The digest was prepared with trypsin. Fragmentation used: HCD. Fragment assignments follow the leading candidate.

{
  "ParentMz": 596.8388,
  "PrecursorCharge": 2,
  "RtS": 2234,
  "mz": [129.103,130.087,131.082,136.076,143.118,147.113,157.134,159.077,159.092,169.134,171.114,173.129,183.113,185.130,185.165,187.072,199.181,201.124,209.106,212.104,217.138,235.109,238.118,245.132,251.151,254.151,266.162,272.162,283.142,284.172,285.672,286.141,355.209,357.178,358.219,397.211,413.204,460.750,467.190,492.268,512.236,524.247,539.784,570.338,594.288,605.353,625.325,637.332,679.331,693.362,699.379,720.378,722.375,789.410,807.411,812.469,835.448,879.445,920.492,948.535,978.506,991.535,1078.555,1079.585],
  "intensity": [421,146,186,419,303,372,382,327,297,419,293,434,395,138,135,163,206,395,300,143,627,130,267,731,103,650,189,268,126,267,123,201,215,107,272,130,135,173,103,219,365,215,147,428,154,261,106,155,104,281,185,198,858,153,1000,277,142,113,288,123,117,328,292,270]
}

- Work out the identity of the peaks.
  * 129.103 = y1-H2O
* 130.087 = y1-NH3
* 136.076 = Imm-Y
* 147.113 = y1
* 217.138 = a2
* 245.132 = b2
* 358.219 = b3
* 397.211 = y3
* 413.204 = int(PLN[Deamidated]S)
* 512.236 = y4
* 625.325 = y5
* 722.375 = y6
* 835.448 = y7
* 948.535 = y8
* 1079.585 = y9

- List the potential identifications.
  - LMLIPLN[Deamidated]SYK 99%

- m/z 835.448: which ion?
  The peak at m/z 835.448 comes from y7, that is, the last 7 residues (IPLNSYK), charge 1+.

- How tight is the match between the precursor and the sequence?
  The error is +4.8 ppm relative to the theoretical m/z of 596.8359.

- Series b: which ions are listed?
  b2 and b3.

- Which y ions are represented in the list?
  y1, y3, y4, y5, y6, y7, y8 and y9.